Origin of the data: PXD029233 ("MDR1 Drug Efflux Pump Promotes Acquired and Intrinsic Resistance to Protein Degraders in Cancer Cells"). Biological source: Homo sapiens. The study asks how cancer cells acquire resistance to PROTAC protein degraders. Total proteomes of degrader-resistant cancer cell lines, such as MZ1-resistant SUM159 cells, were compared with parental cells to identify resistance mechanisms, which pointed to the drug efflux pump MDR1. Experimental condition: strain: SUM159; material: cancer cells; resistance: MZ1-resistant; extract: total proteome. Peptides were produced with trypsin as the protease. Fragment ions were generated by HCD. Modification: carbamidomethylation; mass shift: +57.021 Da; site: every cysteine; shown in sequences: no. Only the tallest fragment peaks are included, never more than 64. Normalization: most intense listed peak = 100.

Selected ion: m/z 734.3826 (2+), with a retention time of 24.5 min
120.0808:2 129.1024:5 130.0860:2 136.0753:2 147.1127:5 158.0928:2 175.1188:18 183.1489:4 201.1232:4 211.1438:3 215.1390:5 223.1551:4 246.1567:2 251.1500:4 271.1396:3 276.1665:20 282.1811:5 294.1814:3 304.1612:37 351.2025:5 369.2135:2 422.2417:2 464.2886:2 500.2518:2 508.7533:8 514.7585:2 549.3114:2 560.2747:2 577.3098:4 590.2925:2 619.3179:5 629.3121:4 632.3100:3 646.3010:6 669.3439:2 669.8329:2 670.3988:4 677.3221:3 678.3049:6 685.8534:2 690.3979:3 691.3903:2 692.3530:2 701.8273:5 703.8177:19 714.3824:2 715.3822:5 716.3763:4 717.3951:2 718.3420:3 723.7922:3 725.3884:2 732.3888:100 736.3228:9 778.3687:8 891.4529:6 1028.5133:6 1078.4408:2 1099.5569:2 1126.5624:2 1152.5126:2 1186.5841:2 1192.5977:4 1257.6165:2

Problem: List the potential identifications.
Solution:
1) PLASAHLTSAAGDTR (prob. 99%)

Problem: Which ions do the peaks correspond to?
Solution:
158.0928,y(1)-NH3
175.1188,y(1)
183.1489,a(2)
211.1438,b(2)
276.1665,y(2)
282.1811,b(3)
351.2025,b(4)-H2O
369.2135,b(4)
422.2417,b(5)-H2O
514.7585,y(10)++
549.3114,a(6)
577.3098,b(6)
590.2925,y(6)
629.3121,y(13)++
677.3221,y(7)
685.8534,y(14)++
690.3979,b(7)
778.3687,y(8)
891.4529,y(9)
1028.5133,y(10)
1099.5569,y(11)
1186.5841,y(12)
1192.5977,b(13)
1257.6165,y(13)

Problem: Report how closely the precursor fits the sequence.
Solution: A theoretical m/z of 734.3812 puts the error at +2.0 ppm.

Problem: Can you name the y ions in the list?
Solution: y1, y2, y6, y7, y8, y9, y10, y11, y12, y13 and y14.

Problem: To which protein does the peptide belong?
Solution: Golgi-specific brefeldin A-resistance guanine nucleotide exchange factor 1 (GBF1, Q92538), residues 1736 to 1750.